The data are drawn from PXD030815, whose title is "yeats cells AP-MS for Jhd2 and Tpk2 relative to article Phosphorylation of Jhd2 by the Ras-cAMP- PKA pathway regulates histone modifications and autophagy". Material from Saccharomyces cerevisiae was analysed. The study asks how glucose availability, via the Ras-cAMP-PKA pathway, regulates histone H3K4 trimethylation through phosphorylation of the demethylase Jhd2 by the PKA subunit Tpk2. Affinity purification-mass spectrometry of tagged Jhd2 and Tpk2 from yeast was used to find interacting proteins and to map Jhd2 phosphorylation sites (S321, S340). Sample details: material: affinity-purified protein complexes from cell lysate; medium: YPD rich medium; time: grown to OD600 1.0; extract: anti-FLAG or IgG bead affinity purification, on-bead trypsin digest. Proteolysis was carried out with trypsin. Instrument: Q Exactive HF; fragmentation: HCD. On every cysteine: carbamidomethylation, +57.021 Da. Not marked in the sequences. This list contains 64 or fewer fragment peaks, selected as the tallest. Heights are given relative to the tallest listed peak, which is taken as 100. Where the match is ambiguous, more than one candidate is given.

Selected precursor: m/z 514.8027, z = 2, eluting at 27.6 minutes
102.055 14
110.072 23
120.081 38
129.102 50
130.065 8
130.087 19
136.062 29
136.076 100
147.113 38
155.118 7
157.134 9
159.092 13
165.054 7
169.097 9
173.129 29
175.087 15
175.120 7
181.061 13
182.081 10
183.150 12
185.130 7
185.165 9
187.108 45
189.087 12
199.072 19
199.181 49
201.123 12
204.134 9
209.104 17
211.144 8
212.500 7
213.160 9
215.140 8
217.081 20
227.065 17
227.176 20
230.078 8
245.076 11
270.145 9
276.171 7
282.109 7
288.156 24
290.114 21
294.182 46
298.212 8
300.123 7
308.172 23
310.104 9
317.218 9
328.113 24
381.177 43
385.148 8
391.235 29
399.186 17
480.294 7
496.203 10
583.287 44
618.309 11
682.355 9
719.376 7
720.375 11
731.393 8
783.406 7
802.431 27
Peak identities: 147.113 = y1+ +K | 204.134 = y2+ +G | 317.218 = y3+ +I | 618.309 = y6+ +GED | 731.393 = y7+ +L | 802.431 = y8+ +A | 227.176 = b2+ +LI | 298.212 = b3+ +A | 129.102 = y1-H2O+ | 130.087 = y1-NH3+ | 187.108 = y2-NH3+ | 199.181 = a2+ | 102.055 = imm. E
Sequence: LIALGEDIGK 99%
Mods: none; Molecular formula: C46H81N11O15; Precursor error: -0.5 ppm; Bond coverage: 6 of 9; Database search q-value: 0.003; Protein's organism: Saccharomyces cerevisiae; Termini: one end was not made by the enzyme; Order taken from the database: G5-D7